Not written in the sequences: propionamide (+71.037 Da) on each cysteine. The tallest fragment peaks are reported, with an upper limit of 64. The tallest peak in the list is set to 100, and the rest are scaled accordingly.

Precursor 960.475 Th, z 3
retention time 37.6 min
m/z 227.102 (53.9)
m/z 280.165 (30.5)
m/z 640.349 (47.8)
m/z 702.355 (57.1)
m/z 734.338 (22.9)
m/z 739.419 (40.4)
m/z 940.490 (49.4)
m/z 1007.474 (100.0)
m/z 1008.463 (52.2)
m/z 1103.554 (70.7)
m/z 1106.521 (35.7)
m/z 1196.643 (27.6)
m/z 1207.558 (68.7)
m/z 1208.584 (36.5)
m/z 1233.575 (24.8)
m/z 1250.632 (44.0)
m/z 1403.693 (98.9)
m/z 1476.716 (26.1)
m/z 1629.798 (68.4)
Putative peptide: VPVGCLVSNYFPEPVTVSWNCDALK
Reliability: 85%
Other possibilities: none of these - 15%
Formula: C131H199N31O38S2
Backbone bonds with an ion: 10 of 24
Measured neutral mass: 2878.403 Da
Order not fixed by the main ion series: V1-L6, S8-N9, P12-E13, P14-V15, S18-W19, N20-K25
Fragment annotation:
m/z 227.102 (53.9) [PE internal]
m/z 280.165 (30.5) [unknown]
m/z 640.349 (47.8) [b6+]
m/z 702.355 (57.1) [y12++]
m/z 734.338 (22.9) [y6+]
m/z 739.419 (40.4) [b7+]
m/z 940.490 (49.4) [b9+]
m/z 1007.474 (100.0) [y8+]
m/z 1008.463 (52.2) [unknown]
m/z 1103.554 (70.7) [b10+]
m/z 1106.521 (35.7) [y9+]
m/z 1196.643 (27.6) [unknown]
m/z 1207.558 (68.7) [y10+]
m/z 1208.584 (36.5) [unknown]
m/z 1233.575 (24.8) [b11-NH3+]
m/z 1250.632 (44.0) [b11+]
m/z 1403.693 (98.9) [y12+]
m/z 1476.716 (26.1) [b13+]
m/z 1629.798 (68.4) [y14+]

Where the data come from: The digest was prepared with trypsin. For these measurements the instrument was Orbitrap Exploris 240 and fragmentation was done by HCD.